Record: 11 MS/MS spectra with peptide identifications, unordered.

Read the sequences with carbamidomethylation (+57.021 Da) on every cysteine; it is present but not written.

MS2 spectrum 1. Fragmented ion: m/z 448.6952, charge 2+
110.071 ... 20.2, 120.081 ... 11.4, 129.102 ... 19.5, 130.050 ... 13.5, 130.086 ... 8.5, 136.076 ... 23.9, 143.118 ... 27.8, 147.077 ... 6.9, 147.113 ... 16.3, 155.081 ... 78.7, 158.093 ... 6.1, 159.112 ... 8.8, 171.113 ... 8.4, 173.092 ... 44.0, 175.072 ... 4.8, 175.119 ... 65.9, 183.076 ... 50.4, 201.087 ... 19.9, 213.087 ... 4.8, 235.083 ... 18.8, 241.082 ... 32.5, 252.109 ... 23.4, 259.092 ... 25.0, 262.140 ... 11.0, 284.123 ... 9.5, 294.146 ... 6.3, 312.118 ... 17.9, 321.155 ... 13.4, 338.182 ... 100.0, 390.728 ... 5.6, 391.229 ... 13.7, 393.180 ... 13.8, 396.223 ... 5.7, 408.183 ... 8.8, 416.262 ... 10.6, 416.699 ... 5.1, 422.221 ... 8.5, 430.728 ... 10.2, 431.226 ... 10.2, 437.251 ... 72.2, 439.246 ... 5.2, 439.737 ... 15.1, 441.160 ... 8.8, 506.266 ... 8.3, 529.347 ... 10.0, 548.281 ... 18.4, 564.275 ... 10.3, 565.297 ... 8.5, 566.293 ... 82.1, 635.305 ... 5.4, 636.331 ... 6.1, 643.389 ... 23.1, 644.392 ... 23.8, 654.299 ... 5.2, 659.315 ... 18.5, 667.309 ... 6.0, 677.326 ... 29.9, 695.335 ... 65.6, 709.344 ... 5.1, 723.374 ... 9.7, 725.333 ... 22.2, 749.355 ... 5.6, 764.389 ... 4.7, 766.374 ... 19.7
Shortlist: {"M(ox)NEIMDK": "90%"}
Labelled peaks:
ion	m/z
y1-H2O+	129.102
y1+	147.113
y3+	393.180
y2+	262.140
y1-NH3+	130.086
y4+	506.266
y6+	749.355
y5+	635.305
parent-CH4SO++	416.699

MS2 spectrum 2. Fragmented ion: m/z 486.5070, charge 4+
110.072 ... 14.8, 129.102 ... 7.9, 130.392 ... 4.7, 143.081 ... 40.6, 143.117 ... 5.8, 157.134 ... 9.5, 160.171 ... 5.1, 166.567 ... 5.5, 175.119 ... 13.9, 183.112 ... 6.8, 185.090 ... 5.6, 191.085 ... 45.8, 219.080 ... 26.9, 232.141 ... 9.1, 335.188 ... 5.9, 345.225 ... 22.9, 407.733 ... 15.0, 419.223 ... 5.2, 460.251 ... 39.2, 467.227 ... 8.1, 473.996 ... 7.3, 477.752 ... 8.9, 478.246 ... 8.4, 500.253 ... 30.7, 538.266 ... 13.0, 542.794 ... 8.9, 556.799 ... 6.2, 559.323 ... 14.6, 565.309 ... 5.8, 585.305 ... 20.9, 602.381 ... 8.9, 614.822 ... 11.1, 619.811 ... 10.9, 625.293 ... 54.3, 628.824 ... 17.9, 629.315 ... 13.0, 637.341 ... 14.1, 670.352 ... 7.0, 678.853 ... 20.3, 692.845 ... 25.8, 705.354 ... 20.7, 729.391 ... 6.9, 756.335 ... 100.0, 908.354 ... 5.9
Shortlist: {"RGSSTERPQLGSQVDLGR": "99%"}
Labelled peaks:
ion	m/z
y4+	460.251
b9++	500.253
b13++	692.845
y3+	345.225
b11++	585.305
b12++	628.824
y5+	559.323
y1+	175.119
b12-H2O++	619.811
y2+	232.141
y6-NH3+	670.352
b10++	556.799
y6-H2O++	335.188

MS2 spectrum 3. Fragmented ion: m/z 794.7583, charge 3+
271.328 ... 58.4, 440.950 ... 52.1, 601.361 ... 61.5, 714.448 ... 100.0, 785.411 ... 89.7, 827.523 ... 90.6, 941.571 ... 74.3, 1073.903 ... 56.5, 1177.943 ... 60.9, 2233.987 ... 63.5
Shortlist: {"KDQNVLSPVNCWNLLLNQVK": "90%"}
Labelled peaks:
ion	m/z
y6+	714.448
y7+	827.523
b7+	785.411
y8+	941.571
y5+	601.361

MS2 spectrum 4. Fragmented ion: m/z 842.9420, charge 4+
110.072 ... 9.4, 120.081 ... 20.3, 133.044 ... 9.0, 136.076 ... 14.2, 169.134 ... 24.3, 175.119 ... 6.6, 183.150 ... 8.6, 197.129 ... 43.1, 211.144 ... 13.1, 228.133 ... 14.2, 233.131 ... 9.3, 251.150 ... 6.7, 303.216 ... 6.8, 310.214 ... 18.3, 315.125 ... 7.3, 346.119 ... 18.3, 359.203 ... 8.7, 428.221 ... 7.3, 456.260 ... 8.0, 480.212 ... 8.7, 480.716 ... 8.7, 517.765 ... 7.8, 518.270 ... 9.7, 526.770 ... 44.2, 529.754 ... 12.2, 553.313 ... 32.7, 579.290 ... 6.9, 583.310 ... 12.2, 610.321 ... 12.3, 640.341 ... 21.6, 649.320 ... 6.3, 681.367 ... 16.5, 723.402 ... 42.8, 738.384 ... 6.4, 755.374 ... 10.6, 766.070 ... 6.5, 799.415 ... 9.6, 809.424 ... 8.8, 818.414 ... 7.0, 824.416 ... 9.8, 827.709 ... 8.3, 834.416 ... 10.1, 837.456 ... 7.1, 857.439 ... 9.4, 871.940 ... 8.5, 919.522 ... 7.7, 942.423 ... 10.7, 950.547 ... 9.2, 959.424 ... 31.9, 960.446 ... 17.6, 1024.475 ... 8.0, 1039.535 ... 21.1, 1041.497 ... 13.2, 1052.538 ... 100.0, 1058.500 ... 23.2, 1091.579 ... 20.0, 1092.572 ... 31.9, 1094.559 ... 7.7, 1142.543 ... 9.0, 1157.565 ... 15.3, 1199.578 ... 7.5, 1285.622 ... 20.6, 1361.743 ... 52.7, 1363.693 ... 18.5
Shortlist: {"ATMAQNENVVVQPVVAENIPVIPLSDSPPPSR": "90%"}
Labelled peaks:
ion	m/z
y10+	1052.538
y13+	1361.743
y10++	526.770
internal PV	197.129
y5+	553.313
b9+	959.424
internal PV-CO	169.134
b10+	1058.500
y6+	640.341
b12+	1285.622
internal IPV	310.214
y13++	681.367
b11+	1157.565
internal VQ	228.133
internal IP	211.144
internal PVVAEN	610.321
y11++	583.310
y7+	755.374
y10-H2O++ isotope	518.270
y3+	359.203
internal IP-CO	183.150
y4+	456.260
y10-H2O++	517.765
y1+	175.119

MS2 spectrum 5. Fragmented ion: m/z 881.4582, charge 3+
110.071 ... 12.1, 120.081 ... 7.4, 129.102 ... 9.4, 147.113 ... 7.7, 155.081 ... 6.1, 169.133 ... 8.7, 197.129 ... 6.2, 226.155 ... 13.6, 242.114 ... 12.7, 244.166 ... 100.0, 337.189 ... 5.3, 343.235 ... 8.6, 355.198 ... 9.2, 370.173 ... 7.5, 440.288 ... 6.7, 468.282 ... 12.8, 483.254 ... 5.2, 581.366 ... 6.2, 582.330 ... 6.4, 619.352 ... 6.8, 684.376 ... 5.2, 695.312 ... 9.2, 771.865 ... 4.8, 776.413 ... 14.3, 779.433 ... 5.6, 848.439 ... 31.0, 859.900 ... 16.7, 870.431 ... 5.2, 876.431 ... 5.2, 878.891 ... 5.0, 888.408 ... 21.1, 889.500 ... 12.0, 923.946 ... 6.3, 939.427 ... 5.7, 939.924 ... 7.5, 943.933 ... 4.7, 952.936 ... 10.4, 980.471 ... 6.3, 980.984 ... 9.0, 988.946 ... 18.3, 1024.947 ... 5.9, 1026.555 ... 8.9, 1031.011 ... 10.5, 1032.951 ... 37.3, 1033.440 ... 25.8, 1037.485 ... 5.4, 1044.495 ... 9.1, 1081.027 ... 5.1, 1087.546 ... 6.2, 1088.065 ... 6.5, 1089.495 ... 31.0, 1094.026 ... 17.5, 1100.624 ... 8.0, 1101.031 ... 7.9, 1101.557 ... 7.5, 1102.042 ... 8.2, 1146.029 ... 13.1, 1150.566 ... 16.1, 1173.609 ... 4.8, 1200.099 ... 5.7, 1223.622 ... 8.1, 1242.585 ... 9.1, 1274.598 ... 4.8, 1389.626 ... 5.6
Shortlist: {"VPGSQLTLGYMEEHGFTEPILVPK": "99%"}
Labelled peaks:
ion	m/z
y2+	244.166
b18++	988.946
b20++	1094.026
b21++	1150.566
a3+	226.155
internal PGS	242.114
immonium H	110.071
y18++	1031.011
y1-H2O+	129.102
a2+	169.133
y3+	343.235
y22++	1223.622
y10+	1100.624
y1+	147.113
internal PGSQ	370.173
immonium F	120.081
y11++	619.352
b6+	582.330
y16++	923.946
b2+	197.129
b22++	1200.099
b8-NH3+	779.433
b19++	1037.485
internal PGSQL	483.254
b14++	771.865

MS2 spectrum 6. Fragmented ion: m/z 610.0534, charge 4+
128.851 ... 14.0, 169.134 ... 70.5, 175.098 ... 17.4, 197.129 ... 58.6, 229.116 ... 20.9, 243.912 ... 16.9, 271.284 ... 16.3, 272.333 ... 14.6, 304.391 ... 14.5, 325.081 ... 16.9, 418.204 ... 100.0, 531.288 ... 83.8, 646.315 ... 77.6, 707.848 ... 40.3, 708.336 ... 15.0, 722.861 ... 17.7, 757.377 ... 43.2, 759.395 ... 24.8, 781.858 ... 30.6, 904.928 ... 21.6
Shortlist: {"VPPVLQVLHCGDESM(ox)LDIGGER": "90%"}
Labelled peaks:
ion	m/z
y4+	418.204
y5+	531.288
y6+	646.315
a2+	169.134
b2+	197.129
b14-H2O++	757.377
y7+	759.395
internal LD	229.116
b13++	722.861

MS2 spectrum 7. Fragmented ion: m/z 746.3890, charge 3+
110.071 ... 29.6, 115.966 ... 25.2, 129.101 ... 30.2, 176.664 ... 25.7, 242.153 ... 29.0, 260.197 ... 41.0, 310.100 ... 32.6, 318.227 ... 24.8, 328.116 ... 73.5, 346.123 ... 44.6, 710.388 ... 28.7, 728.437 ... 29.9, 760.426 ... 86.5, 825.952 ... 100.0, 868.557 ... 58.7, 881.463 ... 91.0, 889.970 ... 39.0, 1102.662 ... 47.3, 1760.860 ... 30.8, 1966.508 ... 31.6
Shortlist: {"ESELQMTSAASPHPGLLLDLK": "90%"}
Labelled peaks:
ion	m/z
y16++	825.952
y17-NH3++	881.463
y15++	760.426
b3-H2O+	328.116
y8+	868.557
y10+	1102.662
b3+	346.123
y2+	260.197
y17++	889.970
y1-H2O+	129.101
immonium H	110.071

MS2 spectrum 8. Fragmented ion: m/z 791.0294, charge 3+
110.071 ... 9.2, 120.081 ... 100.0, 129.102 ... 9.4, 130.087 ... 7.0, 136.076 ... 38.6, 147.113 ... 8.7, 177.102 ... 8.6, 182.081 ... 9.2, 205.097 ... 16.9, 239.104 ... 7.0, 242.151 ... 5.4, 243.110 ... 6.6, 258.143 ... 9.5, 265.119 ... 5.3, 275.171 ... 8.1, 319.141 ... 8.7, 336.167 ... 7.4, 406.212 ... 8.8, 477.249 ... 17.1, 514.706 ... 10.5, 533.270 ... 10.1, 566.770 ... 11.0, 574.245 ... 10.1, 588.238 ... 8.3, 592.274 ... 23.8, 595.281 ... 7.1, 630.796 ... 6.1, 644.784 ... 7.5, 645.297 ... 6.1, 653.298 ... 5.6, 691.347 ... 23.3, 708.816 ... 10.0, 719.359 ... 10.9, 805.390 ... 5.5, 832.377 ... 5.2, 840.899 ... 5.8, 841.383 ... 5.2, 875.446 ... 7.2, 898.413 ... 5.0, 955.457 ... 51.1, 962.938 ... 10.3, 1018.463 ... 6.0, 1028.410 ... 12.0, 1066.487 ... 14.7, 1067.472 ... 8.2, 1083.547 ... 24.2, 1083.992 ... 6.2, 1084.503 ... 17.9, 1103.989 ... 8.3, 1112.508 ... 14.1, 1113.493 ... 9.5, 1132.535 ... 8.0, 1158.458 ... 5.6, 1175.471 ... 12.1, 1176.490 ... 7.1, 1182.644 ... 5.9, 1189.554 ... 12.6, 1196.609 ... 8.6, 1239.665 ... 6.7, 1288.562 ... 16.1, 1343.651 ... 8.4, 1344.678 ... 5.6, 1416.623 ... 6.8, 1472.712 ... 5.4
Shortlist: {"FGNQEDAHEFLQYTVDAMQK": "99%"}
Labelled peaks:
ion	m/z
immonium F	120.081
y8+	955.457
immonium Y	136.076
y5+	592.274
y6+	691.347
y4+	477.249
b2+	205.097
b11+	1288.562
y9-NH3+	1066.487
y19++	1112.508
b10+	1175.471
b9+	1028.410
b9++	514.706
y16++	962.938
b12++	708.816
y2-NH3+	258.143
y1-H2O+	129.102
immonium H	110.071
y3+	406.212
y1+	147.113
b3+	319.141
a2+	177.102
y10+	1196.609
y11+	1343.651
b19-H2O++	1103.989
b10++	588.238
y2+	275.171
b11++	644.784
y1-NH3+	130.087
b12+	1416.623
internal NQ	243.110
y18++	1083.992
y17-NH3++	1018.463
y14++	840.899
b10-NH3+	1158.458
y13++	805.390
internal LQ	242.151
y12+	1472.712
internal YT	265.119
y15++	898.413

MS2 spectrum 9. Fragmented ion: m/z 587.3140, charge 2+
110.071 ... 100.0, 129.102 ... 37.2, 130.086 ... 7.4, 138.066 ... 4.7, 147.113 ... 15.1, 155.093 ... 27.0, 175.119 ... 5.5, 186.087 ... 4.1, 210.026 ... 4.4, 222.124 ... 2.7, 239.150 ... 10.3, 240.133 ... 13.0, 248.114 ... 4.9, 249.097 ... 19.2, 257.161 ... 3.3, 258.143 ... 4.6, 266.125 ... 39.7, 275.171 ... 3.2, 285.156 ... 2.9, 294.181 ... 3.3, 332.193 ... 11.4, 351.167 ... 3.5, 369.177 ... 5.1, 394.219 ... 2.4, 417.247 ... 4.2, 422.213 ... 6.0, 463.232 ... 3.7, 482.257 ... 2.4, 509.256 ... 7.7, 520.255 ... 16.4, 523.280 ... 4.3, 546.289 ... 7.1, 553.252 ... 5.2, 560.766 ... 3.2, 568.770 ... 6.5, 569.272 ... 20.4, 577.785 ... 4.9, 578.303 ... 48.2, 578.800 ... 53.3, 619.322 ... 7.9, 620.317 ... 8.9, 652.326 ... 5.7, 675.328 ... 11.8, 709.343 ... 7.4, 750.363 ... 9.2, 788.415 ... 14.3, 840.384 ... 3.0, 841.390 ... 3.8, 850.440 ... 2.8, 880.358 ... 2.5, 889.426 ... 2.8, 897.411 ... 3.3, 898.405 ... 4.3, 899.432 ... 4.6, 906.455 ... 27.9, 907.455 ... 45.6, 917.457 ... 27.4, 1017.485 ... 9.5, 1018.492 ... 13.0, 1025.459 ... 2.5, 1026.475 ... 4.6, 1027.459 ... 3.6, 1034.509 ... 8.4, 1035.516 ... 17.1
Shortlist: {"QKELEELER": "90%"}
Labelled peaks:
ion	m/z
parent-NH3++	578.800
parent-H2O++	578.303
y7+	917.457
y6+	788.415
b2-NH3+	240.133
y5+	675.328
b2-H2O+	239.150
y4+	546.289
y1+	175.119
b3-NH3+	369.177
y8++	523.280
y3+	417.247
b2+	257.161
b4-NH3+	482.257

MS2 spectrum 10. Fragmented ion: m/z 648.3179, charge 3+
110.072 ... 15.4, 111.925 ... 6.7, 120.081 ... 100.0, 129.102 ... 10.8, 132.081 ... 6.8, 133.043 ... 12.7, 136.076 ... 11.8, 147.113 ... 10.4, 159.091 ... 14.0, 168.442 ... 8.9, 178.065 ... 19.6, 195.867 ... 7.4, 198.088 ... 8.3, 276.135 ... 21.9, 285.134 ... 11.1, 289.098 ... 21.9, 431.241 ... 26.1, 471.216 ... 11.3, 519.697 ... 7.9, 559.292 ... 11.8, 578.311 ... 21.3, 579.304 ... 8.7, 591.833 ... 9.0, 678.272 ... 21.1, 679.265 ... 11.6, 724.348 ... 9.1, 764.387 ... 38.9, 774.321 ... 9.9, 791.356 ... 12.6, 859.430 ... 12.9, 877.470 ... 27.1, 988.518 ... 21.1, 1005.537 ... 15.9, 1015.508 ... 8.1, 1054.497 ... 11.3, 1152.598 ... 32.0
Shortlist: {"CQFANGIFQLWFHFK": "99%"}
Labelled peaks:
ion	m/z
immonium F	120.081
y5+	764.387
y8+	1152.598
y6+	877.470
y3+	431.241
internal QF	276.135
b2+	289.098
y4+	578.311
y7-NH3+	988.518
b6+	678.272
y7+	1005.537
immonium H	110.072
immonium W	159.091
a1+	133.043
b7+	791.356
internal WFH	471.216
internal FH	285.134
y1-H2O+	129.102
y1+	147.113
b7-NH3+	774.321

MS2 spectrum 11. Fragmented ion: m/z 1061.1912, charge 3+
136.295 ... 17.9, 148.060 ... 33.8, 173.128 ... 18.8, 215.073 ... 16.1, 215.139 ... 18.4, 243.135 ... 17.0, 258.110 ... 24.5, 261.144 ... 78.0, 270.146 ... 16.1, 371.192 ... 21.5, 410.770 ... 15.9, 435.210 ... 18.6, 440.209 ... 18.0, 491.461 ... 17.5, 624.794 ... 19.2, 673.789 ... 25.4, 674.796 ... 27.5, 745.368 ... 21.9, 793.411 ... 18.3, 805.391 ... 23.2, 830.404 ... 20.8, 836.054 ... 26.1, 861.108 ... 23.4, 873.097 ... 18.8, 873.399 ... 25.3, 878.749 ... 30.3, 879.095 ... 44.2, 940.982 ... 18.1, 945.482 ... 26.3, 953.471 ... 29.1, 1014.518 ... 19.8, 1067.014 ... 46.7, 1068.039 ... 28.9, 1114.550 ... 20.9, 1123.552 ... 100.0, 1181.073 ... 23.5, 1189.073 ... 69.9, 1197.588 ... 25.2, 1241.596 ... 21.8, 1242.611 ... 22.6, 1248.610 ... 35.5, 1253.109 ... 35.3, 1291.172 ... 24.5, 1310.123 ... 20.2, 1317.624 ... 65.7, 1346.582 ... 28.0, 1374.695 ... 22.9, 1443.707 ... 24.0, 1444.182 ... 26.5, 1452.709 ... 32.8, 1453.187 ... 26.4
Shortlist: {"LEQNQQHLQELQQEKEELMQELSSLE": "90%"}
Labelled peaks:
ion	m/z
b18++	1123.552
y2+	261.144
b19++	1189.073
b21++	1317.624
b17++	1067.014
b10+	1248.610
b20++	1253.109
y1+	148.060
internal EQ	258.110
y7+	805.391
b12++	745.368
b3+	371.192
b18-H2O++	1114.550
b10++	624.794
y4+	435.210
a2+	215.139
b2+	243.135

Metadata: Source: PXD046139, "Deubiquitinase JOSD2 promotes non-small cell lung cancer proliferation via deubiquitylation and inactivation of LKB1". Organism(s): Homo sapiens. The study asks how the deubiquitinase JOSD2 promotes non-small cell lung cancer growth, and it identifies LKB1 as a substrate whose kinase activity JOSD2 suppresses. Experimental condition: material: cell lysate affinity pull-down. The proteins were cleaved with trypsin. Which instrument and fragmentation? Q Exactive Plus and HCD.